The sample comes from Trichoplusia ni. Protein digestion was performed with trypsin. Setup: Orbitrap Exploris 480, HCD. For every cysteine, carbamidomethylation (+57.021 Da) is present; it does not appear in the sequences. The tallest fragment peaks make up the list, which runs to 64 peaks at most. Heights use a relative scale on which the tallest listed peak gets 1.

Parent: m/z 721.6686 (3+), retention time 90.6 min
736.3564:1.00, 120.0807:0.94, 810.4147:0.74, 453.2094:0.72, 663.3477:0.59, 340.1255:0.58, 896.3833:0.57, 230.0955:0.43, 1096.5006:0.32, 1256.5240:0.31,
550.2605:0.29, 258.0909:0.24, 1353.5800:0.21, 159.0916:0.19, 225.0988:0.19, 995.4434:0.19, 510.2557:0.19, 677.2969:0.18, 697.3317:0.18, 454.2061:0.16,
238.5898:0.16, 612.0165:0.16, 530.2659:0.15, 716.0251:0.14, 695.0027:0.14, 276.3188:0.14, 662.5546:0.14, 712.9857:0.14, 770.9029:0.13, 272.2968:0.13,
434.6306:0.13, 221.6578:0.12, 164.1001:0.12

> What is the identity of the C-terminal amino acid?
Lysine (K).

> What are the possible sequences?
SHDLPIFPCTVCPESFEK
Assignment confidence: 99%

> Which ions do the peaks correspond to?
imm. F 120.08
b2+ 225.10
PC-CO internal 230.10
PC internal 258.09
b3+ 340.13
b4+ 453.21
y4+ 510.26
b5+ 550.26
b6+ 663.35
y11++ 677.30
y6+ 736.36
b7+ 810.41
y7+ 896.38
y8+ 995.44
y9+ 1096.50
y10+ 1256.52
y11+ 1353.58

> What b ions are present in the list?
b2, b3, b4, b5, b6 and b7.

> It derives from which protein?
Zinc finger protein 417-like (LOC113507247, A0A7E5WYI4), residues 127 to 144.

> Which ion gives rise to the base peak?
mz=736.3564; ion=y6+; description=the last 6 residues (PESFEK), charge 1+

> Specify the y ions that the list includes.
y4, y6, y7, y8, y9, y10 and y11.